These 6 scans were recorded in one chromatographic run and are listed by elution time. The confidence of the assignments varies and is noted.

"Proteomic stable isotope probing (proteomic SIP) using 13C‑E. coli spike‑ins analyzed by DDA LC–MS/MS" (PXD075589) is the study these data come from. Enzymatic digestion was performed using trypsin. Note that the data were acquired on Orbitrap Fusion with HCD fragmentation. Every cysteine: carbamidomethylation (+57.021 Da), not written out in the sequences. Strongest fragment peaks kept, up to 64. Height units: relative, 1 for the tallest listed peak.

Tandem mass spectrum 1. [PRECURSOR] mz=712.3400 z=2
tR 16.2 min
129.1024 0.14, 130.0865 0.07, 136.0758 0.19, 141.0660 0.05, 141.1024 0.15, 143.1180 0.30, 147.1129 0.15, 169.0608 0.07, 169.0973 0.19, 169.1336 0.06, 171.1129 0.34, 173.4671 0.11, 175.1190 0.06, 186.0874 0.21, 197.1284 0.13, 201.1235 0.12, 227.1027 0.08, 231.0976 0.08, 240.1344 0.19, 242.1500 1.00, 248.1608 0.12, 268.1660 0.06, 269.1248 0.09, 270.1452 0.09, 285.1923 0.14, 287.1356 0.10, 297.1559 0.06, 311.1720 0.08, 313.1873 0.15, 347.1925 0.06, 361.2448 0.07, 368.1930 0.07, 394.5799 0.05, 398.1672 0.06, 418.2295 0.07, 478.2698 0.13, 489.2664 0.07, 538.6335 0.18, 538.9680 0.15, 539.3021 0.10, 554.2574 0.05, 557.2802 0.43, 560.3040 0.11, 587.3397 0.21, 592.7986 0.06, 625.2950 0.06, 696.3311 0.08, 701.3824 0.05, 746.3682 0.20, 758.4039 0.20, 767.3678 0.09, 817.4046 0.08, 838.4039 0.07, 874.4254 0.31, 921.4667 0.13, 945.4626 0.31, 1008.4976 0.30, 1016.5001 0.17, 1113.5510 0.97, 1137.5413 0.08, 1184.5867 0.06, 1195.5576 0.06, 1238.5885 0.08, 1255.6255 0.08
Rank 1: EVSSNAEMIQTSK
Probability: 60%
What each peak is:
m/z 129.1024: y1-H2O
m/z 130.0865: y1-NH3
m/z 147.1129: y1
m/z 201.1235: a2
m/z 1195.5576: y11

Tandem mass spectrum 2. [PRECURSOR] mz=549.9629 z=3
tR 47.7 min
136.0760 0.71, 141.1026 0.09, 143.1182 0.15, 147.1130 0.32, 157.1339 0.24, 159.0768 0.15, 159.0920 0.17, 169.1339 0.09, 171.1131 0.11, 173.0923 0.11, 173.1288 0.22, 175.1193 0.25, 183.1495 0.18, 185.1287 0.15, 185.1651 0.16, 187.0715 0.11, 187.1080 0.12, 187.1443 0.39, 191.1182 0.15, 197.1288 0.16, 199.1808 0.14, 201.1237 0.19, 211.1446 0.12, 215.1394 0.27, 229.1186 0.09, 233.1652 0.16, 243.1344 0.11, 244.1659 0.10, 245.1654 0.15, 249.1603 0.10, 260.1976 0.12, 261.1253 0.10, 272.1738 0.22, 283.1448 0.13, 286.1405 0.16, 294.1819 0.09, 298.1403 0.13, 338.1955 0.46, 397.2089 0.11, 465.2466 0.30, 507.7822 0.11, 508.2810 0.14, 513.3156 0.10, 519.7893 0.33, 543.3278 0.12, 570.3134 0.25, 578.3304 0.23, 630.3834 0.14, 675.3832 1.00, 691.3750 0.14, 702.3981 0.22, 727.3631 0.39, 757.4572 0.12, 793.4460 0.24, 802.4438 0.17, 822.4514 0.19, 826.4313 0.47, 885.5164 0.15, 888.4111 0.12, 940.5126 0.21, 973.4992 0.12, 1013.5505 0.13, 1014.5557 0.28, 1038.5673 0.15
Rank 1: ATEKPEAVFPLGNFK
Probability: 99%
Calculated monoisotopic mass: 1646.8668 Da
Bonds covered: 8 of 14
What each peak is:
m/z 147.1130: y1
m/z 173.0923: b2
m/z 294.1819: y2
m/z 298.1403: int PEA
m/z 338.1955: y6++
m/z 397.2089: int PEAV
m/z 465.2466: y4
m/z 578.3304: y5
m/z 675.3832: y6
m/z 727.3631: b7
m/z 822.4514: y7
m/z 826.4313: b8
m/z 973.4992: b9

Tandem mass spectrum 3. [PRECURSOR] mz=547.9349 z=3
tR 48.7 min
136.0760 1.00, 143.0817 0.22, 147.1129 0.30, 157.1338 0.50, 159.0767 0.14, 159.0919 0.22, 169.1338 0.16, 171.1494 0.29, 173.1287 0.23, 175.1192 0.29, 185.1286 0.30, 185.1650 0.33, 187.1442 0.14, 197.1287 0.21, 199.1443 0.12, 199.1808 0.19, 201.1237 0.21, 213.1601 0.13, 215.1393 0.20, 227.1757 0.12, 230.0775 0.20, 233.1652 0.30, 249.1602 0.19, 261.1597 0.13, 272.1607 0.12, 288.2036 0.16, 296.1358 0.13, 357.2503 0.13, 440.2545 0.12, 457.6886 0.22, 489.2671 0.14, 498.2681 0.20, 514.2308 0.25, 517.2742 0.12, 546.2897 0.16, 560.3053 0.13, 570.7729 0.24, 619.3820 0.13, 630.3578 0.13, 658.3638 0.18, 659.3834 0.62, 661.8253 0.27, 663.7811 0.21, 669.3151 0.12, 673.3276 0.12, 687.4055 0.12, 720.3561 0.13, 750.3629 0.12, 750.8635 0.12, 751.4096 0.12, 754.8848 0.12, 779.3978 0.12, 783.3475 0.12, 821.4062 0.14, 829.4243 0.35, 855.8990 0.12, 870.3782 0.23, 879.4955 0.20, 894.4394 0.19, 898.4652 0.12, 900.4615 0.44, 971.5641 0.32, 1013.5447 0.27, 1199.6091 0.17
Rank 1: AAGGDAGELASMLHVDK
Probability: 90%
Calculated monoisotopic mass: 1640.7828 Da
Bonds covered: 7 of 16
What each peak is:
m/z 143.0817: b2
m/z 147.1129: y1
m/z 498.2681: y4
m/z 750.3629: y15++
m/z 750.8635: y15++ iso1
m/z 829.4243: y7
m/z 900.4615: y8
m/z 1013.5447: y9
m/z 1199.6091: y11

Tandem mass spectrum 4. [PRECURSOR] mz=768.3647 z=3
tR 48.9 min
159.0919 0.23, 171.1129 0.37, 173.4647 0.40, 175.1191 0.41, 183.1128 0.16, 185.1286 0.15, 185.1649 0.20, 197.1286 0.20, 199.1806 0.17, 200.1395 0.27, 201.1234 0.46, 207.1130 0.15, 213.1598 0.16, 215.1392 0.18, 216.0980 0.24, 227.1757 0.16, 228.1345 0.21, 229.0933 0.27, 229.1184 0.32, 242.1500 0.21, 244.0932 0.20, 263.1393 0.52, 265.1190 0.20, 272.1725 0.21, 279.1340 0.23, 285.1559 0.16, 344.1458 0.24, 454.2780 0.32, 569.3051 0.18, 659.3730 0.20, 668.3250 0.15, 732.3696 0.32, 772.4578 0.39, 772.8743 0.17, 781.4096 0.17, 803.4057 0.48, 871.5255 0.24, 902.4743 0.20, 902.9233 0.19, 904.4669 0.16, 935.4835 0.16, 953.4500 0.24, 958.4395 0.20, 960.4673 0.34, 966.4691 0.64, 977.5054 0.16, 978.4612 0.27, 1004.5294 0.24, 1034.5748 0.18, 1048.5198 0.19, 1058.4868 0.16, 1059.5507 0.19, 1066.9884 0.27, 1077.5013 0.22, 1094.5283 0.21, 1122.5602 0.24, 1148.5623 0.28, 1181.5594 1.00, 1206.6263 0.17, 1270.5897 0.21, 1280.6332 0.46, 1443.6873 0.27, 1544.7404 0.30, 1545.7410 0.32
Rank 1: AVNNTCVTYVSQYAYDHGIK
Probability: 99%
Calculated monoisotopic mass: 2302.0688 Da
Bonds covered: 12 of 19
What each peak is:
m/z 171.1129: b2
m/z 285.1559: b3
m/z 454.2780: y4
m/z 569.3051: y5
m/z 732.3696: y6
m/z 772.8743: y13++
m/z 803.4057: y7
m/z 966.4691: y8
m/z 1058.4868: y18-NH3++
m/z 1066.9884: y18++
m/z 1077.5013: y9-NH3
m/z 1094.5283: y9
m/z 1181.5594: y10
m/z 1280.6332: y11
m/z 1443.6873: y12
m/z 1544.7404: y13
m/z 1545.7410: y13 iso1

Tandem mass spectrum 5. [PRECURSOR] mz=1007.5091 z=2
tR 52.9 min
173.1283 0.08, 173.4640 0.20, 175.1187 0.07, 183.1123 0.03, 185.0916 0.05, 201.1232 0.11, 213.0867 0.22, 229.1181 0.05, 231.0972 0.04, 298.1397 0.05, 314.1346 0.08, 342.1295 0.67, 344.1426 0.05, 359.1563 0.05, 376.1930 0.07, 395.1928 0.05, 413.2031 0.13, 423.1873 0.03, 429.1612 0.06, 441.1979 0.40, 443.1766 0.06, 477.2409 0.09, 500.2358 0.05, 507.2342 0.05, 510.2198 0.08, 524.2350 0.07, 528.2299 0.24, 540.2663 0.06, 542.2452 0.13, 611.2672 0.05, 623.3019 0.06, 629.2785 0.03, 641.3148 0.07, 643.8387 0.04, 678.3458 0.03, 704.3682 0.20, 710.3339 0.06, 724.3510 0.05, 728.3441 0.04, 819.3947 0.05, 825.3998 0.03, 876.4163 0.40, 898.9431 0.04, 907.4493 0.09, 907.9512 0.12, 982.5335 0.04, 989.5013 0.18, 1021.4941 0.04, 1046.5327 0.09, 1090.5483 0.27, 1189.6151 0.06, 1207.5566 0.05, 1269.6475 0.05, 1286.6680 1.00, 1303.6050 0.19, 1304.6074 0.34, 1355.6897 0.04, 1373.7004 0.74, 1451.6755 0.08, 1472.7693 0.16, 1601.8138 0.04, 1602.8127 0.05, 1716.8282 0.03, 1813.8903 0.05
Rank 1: VTPDEVSPVTLGDNLTSNR
Probability: 99%
Calculated monoisotopic mass: 2013.0015 Da
Bonds covered: 15 of 18
What each peak is:
m/z 173.1283: a2
m/z 175.1187: y1
m/z 183.1123: b2-H2O
m/z 185.0916: int SP
m/z 201.1232: b2
m/z 213.0867: int PD
m/z 229.1181: int EV
m/z 314.1346: int TPD
m/z 342.1295: int PDE
m/z 344.1426: int DEV
m/z 376.1930: y3
m/z 395.1928: b4-H2O
m/z 413.2031: b4
m/z 441.1979: int PDEV
m/z 443.1766: int TPDE
m/z 477.2409: y4
m/z 524.2350: b5-H2O
m/z 528.2299: int PDEVS
m/z 542.2452: b5
m/z 623.3019: b6-H2O
m/z 641.3148: b6
m/z 643.8387: y12++
m/z 678.3458: y13-H2O++
m/z 704.3682: y6
m/z 710.3339: b7-H2O
m/z 728.3441: b7
m/z 819.3947: y7
m/z 825.3998: b8
m/z 876.4163: y8
m/z 898.9431: y17-NH3++
m/z 907.4493: y17++
m/z 907.9512: y17++ iso1
m/z 989.5013: y9
m/z 1090.5483: y10
m/z 1189.6151: y11
m/z 1269.6475: y12-NH3
m/z 1286.6680: y12
m/z 1355.6897: y13-H2O
m/z 1373.7004: y13
m/z 1472.7693: y14
m/z 1601.8138: y15
m/z 1602.8127: y15 iso1
m/z 1716.8282: y16
m/z 1813.8903: y17

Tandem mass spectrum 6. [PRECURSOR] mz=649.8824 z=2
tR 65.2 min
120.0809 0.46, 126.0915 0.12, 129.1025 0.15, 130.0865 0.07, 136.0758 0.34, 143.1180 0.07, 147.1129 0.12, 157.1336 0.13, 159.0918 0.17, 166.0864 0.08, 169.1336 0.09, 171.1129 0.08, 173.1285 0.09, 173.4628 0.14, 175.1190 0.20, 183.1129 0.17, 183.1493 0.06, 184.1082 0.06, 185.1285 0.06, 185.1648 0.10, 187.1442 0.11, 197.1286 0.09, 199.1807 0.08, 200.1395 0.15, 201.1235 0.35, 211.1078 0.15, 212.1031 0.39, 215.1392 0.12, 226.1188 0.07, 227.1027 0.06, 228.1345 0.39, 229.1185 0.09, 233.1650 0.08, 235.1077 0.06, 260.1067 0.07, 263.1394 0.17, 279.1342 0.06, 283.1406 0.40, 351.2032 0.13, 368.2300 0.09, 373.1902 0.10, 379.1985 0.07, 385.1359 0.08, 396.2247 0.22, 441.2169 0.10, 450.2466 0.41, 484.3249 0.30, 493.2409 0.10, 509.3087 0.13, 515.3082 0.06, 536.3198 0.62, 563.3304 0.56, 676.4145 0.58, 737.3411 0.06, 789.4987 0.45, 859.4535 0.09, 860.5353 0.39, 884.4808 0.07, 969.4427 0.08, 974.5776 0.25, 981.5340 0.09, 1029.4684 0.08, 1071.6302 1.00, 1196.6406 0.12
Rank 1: INPNALIIGFAR
Probability: 99%
Calculated monoisotopic mass: 1297.7507 Da
Bonds covered: 8 of 11
What each peak is:
m/z 120.0809: imm(F)
m/z 143.1180: int IG-CO
m/z 157.1336: int AL-CO
m/z 171.1129: int IG
m/z 175.1190: y1
m/z 184.1082: int NP-CO
m/z 185.1285: int AL
m/z 200.1395: a2
m/z 211.1078: b2-NH3
m/z 212.1031: int NP
m/z 228.1345: b2
m/z 283.1406: int PNA
m/z 396.2247: int PNAL
m/z 450.2466: y4
m/z 493.2409: b5-NH3
m/z 509.3087: int PNALI
m/z 536.3198: y10++
m/z 563.3304: y5
m/z 676.4145: y6
m/z 789.4987: y7
m/z 860.5353: y8
m/z 974.5776: y9
m/z 1071.6302: y10